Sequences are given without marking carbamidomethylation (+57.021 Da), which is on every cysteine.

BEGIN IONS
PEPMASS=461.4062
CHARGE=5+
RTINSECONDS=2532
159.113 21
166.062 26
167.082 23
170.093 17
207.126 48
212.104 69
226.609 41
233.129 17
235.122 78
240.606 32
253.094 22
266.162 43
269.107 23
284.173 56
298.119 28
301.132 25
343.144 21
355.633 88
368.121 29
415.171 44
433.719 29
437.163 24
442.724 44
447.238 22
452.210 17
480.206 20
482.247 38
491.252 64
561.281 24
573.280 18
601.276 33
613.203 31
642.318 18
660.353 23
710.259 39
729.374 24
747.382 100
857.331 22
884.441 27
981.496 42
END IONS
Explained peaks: 233.129 (a2), 266.162 (y2-H2O), 284.173 (y2), 343.144 (internal PNM), 368.121 (internal HDD), 433.719 (y7-H2O++), 437.163 (b7++), 442.724 (y7++), 447.238 (y3), 480.206 (internal PNMH), 482.247 (y8-H2O++), 491.252 (y8++), 561.281 (y4), 642.318 (y11++), 660.353 (y5), 710.259 (internal PNMHDD), 729.374 (y6-H2O), 747.382 (y6), 884.441 (y7), 981.496 (y8)
Peptide call: YPNMHDDFSTNPHSVNYHK (99%)
Theoretical neutral mass: 2301.9862 Da
Precursor error: +3.7 ppm
Share of listed intensity explained: 50%
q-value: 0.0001

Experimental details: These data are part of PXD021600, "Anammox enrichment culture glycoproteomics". Organisms in this study: Candidatus Kuenenia stuttgartensis and Candidatus Brocadia sapporoensis. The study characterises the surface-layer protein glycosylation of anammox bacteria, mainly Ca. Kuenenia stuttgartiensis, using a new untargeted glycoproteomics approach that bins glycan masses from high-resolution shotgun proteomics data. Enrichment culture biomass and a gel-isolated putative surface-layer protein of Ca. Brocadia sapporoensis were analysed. Sample conditions: material: enrichment culture biomass. Cleaved with trypsin. Spectra from Q Exactive, fragmentation method HCD.